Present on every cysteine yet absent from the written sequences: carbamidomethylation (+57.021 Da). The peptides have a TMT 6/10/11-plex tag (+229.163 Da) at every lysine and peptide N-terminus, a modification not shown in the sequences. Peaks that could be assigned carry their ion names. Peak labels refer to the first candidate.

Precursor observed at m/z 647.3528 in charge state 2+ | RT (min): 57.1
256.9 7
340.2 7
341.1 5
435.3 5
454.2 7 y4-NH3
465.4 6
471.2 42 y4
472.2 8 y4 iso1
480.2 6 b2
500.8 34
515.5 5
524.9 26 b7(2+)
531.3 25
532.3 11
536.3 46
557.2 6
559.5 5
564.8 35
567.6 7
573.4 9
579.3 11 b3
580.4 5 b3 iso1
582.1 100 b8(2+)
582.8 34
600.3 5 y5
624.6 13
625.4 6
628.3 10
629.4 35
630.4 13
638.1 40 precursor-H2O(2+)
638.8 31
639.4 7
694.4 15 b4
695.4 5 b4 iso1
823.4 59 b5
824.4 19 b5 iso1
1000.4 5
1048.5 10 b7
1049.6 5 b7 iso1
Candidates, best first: {"HLVDEPQNL": 0.99}
Calculated monoisotopic mass: 1292.6928 Da
Mass error: -1.3 ppm
Matched intensity: 50%
Bond coverage: 6 of 8
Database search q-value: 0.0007
From protein: Albumin (ALB, P02769)
Protein positions: 402-410
Organism: Bos taurus
Measured neutral mass: 1292.691 Da
Stretches of unproven order: H1-L2, P6-Q7

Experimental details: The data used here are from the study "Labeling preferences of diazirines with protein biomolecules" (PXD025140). The sample is from Homo sapiens. The peptides come from proteins digested with trypsin. Peptides were fragmented with CID and the spectra were recorded on Orbitrap Fusion. MS2 resolution: low (0.5 m/z tolerance).